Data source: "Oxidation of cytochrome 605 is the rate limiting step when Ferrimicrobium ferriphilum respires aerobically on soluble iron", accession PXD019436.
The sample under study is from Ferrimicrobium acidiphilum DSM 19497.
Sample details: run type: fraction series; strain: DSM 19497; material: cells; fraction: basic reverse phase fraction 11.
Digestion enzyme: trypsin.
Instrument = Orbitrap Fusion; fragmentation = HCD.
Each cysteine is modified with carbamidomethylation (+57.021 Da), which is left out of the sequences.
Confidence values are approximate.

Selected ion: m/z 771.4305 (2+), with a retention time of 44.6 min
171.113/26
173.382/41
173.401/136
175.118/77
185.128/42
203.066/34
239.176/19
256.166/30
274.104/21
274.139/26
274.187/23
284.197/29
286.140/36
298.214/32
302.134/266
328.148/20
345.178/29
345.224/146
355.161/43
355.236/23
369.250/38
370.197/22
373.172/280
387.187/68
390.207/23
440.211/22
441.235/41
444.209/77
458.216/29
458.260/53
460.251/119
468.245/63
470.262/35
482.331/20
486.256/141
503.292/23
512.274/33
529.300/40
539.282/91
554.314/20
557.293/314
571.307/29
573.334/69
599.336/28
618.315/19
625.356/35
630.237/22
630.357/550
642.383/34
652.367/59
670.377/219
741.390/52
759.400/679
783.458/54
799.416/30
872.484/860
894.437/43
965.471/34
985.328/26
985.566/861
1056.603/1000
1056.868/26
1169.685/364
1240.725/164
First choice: SDVALALIEGIDAVR
Chance of being right: 99%
Next best: none
Elemental formula: C67H116N18O23
Theoretical neutral mass: 1540.8461 Da
Mass error: +0.2 ppm
Explained intensity: 87%
Bonds covered: 13 of 14
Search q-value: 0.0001
From protein: Glutamate 5-kinase (proB, A0A0D8FYY1)
Protein positions: 24-38
Ion assignments: 171.113: int. VA; 175.118: y1; 185.128: int. AL; 203.066: b2; 256.166: int. ALA; 274.139: a3; 274.187: y2; 284.197: int. VAL; 286.140: int. DVA; 302.134: b3; 345.178: a4; 345.224: y3; 355.161: b4-18; 369.250: int. ALAL; 373.172: b4; 458.260: a5; 460.251: y4; 468.245: b5-18; 486.256: b5; 529.300: a6; 539.282: b6-18; 557.293: b6; 573.334: y5; 630.357: y6; 642.383: a7; 652.367: b7-18; 670.377: b7; 741.390: y7-18; 759.400: y7; 783.458: b8; 872.484: y8; 985.566: y9; 1056.603: y10; 1169.685: y11; 1240.725: y12
Looks chimeric with: LIAGATSLDDFELAEFDIGSAR, 3+, precursor 771.05. Ions: 298.214: b3; 355.236: b4; 390.207: y4; 503.292: y5; 894.437: y8; 965.471: y9